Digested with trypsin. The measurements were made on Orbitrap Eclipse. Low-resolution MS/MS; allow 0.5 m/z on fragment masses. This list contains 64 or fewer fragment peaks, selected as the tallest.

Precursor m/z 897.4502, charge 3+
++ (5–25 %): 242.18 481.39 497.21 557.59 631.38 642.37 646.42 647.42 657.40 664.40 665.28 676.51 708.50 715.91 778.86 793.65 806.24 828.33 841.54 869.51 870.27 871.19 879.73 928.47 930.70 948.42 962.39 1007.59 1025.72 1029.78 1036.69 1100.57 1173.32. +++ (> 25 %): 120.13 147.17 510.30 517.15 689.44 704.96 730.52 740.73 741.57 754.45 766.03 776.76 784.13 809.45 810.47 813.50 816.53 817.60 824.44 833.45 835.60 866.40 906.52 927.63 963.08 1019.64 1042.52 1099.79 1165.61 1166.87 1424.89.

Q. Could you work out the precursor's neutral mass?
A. 2689.329 Da, which is the difference m/z − 1.00728 multiplied by 3.

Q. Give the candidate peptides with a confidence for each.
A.
* QIQQLETPSLQC[Carbamidomethyl]VEQVYEELQK: very strong

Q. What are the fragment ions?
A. y1 147.17, y4 517.15, y5 646.42, y6 809.45, y8 1036.69, y9 1165.61, y11 1424.89, y12^2+ 776.76, y13^2+ 833.45, b2 242.18, b6 740.73, b7 841.54, b9 1025.72, b14^2+ 828.33, y8-NH3 1019.64, b9-H2O 1007.59, b12-H2O^2+ 704.96, b13-H2O^2+ 754.45, a7 813.50, b7-NH3 or y13-H2O^2+ 824.44, b6 iso1 741.57